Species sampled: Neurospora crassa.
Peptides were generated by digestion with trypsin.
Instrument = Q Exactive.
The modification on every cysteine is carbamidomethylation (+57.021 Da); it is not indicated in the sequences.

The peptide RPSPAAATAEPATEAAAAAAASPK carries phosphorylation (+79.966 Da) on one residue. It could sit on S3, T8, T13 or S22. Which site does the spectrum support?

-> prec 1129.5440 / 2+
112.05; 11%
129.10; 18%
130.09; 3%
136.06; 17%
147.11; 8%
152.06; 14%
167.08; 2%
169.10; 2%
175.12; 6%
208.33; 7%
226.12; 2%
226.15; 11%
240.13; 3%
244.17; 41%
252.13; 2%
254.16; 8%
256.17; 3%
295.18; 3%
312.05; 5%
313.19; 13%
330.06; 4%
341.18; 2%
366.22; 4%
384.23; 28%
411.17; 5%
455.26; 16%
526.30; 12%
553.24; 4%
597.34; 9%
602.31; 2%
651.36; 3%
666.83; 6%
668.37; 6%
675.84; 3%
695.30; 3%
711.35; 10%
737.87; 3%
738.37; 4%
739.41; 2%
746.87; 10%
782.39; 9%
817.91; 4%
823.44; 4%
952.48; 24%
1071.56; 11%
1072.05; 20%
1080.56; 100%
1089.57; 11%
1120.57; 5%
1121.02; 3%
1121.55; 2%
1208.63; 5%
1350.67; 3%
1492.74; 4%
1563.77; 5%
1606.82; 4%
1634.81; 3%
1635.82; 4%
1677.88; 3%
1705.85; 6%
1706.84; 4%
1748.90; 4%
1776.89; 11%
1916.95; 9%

What is seen for b15++ at 711.35, b16++ at 746.87 and b20+ at 1776.89 fits S22 and does not fit T13. Agreement with b16++ at 746.87, b10+ at 952.48 and b20+ at 1776.89 is found for S22 but not for T8. The observation of b16++ at 746.87, b10+ at 952.48 and b20+ at 1776.89 is consistent with S22 and inconsistent with S3. The site turns out to be S22: RPSPAAATAEPATEAAAAAAAS(ph)PK.

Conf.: firm, 99%
Annotated peaks:
parent-H3PO4++: 1080.56
y2+: 244.17
y4-H3PO4+: 384.23
b10+: 952.48
y1-H2O+: 129.10
y5-H3PO4+: 455.26
y3-H3PO4+: 313.19
y6-H3PO4+: 526.30
y2-H2O+: 226.15
b20+: 1776.89
b16++: 746.87
b15++: 711.35
b22-H3PO4+: 1916.95
b17++: 782.39
y7-H3PO4+: 597.34
b2+: 254.16
y1+: 147.11
b19+: 1705.85
b14-H2O++: 666.83
y8-H3PO4+: 668.37
y14-H3PO4+: 1208.63
b17+: 1563.77
y3+: 411.17
b12+: 1120.57
y5+: 553.24
b16-NH3++: 738.37
b18+ iso1: 1635.82
b16+: 1492.74
b18++: 817.91
a20+: 1748.90
b9+: 823.44
a18+: 1606.82
b18+: 1634.81
y1-NH3+: 130.09
b14+: 1350.67
b14++: 675.84
b16-H2O++: 737.87
int. PAA: 240.13
b7+: 651.36
parent-NH3++: 1121.02
y7+: 695.30
int. PA: 169.10
y9-H3PO4+: 739.41
b13-H2O++: 602.31